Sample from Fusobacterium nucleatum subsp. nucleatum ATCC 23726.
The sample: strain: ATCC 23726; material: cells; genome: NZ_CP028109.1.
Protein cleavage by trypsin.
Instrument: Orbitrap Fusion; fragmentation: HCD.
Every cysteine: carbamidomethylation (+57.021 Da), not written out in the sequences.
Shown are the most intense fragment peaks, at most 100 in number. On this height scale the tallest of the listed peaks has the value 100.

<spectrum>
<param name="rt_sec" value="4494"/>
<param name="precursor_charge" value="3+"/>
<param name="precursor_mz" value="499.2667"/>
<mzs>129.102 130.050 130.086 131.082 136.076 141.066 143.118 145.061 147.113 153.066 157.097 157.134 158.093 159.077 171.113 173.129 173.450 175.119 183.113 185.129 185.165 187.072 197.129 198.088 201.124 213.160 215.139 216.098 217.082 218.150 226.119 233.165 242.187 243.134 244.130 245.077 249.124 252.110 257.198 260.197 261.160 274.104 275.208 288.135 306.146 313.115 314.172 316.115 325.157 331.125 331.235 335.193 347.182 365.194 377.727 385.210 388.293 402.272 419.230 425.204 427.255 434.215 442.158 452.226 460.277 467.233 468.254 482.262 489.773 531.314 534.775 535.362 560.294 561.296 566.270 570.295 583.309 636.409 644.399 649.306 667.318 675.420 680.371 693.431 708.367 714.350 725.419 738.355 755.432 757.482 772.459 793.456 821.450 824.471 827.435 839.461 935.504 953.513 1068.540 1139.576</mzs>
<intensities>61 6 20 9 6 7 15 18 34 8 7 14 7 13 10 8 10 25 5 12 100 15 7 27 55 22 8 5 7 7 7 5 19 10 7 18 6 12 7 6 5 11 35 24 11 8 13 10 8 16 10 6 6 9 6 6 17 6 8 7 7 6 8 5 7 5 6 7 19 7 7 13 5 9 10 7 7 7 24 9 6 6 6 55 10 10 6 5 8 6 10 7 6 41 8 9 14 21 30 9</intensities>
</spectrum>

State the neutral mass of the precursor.
The m/z less the proton mass (1.00728), all multiplied by 3, is 1494.778 Da.

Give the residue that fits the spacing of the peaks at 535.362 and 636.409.
Between the peaks lies a gap of 101.047, matching threonine (T), for which the residue mass is 101.048.

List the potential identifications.
- IVGSADEMGTFLKK (firm)

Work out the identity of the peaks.
147.113 -> y1, 275.208 -> y2, 388.293 -> y3, 535.362 -> y4, 636.409 -> y5, 693.431 -> y6, 824.471 -> y7, 953.513 -> y8, 1068.540 -> y9, 534.775 -> y9^2+, 1139.576 -> y10, 570.295 -> y10^2+, 213.160 -> b2, 129.102 -> y1-18, 130.086 -> y1-17, 257.198 -> y2-18, 675.420 -> y6-18, 935.504 -> y8-18, 468.254 -> y8-18^2+, 185.165 -> a2, 242.187 -> a3, 198.088 -> internal GSA-18, 216.098 -> internal GSA, 226.119 -> internal VGS-18, 244.130 -> internal VGS, 274.104 -> internal SAD, 288.135 -> internal GTF-18, 306.146 -> internal GTF, 316.115 -> internal ADE, 331.125 -> internal GSAD, 419.230 -> internal GTFL
Apparently also in the isolation window: VALMTFSTK (2+, m/z 499.27): 171.113 -> b2, 335.193 -> y3, 482.262 -> y4, 583.309 -> y5, 714.350 -> y6, 827.435 -> y7